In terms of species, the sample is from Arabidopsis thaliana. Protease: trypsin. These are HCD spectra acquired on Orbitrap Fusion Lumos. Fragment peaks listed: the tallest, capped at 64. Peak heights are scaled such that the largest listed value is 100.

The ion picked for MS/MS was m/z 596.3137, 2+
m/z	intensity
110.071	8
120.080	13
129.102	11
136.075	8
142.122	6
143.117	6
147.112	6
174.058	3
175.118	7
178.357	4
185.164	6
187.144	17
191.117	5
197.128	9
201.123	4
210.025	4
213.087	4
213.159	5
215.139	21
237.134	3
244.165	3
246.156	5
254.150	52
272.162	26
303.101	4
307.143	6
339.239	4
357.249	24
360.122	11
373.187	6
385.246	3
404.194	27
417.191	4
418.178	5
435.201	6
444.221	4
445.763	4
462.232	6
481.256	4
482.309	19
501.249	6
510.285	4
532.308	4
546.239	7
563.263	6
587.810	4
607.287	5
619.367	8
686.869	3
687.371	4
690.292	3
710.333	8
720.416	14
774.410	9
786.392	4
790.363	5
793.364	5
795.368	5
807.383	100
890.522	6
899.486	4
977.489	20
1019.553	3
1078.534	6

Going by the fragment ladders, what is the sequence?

The precursor's neutral mass is 1190.613 Da, given m/z 596.3137 and charge 2+.

y fragments, read from the C-terminus, starting with one water and one proton (19.018):
y1 147.112: +128.094 = K
y2 307.143: +160.031 = C(+57.02)
y3 435.201: +128.058 = Q
y4 563.263: +128.062 = Q
y5 710.333: +147.070 = F
y6 807.383: +97.050 = P
y8 977.489: +170.106 = a gap consistent with A + V, or G + L/I
y9 1078.534: +101.045 = T
From the last y ion to the intact peptide (MH+): 113.09 = L/I

Reading from the N-terminal end, the b series starts at a proton (1.007):
b2 215.139: +214.132 = a gap consistent with L/I + T
b3 272.162: +57.023 = G
b4 385.246: +113.084 = L/I

The peptide comes out as LTGLPFQQC[+57.0215]K, calculated mass 1190.612 Da. These steps cannot tell L from I.

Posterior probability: 99%
Ion assignments: 120.080 immonium F; 129.102 y1-H2O; 147.112 y1; 187.144 a2; 197.128 b2-H2O; 215.139 b2; 244.165 a3; 254.150 b3-H2O; 272.162 b3; 307.143 y2; 357.249 a4; 373.187 internal PFQ; 385.246 b4; 404.194 y6(2+); 417.191 y3-H2O; 418.178 y3-NH3; 435.201 y3; 501.249 internal PFQQ; 546.239 y4-NH3; 563.263 y4; 710.333 y5; 790.363 y6-NH3; 807.383 y6; 977.489 y8; 1078.534 y9